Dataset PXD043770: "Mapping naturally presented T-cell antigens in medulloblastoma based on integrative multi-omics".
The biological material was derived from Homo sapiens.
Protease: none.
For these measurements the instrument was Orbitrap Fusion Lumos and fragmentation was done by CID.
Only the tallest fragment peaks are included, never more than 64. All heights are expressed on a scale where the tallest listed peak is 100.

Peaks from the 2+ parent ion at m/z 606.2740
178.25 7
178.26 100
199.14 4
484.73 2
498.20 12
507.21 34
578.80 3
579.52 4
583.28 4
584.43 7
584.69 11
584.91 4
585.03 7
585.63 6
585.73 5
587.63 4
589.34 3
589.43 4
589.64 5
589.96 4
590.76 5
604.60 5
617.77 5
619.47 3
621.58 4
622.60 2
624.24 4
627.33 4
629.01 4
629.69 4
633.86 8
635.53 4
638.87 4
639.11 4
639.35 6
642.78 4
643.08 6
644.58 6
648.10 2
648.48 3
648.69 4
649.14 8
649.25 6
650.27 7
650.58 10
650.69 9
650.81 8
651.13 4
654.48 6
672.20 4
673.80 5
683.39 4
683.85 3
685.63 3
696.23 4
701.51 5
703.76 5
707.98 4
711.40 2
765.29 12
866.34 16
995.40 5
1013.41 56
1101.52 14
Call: VVFTDEM(ox)AHF [0.90]
Modifications: oxidation on M7; Molecular formula: C55H78N12O17S; Precursor error: +0.5 ppm; Bonds covered: 4 of 9; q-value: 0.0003; Precursor neutral mass: 1210.533 Da; Residues whose order the peaks leave open: E6-F10
Fragment annotation:
- b2, 199.14
- y8-H2O 2+, 498.20
- y8 2+, 507.21
- y5, 650.27
- y6, 765.29
- y7, 866.34
- y8-H2O, 995.40
- y8, 1013.41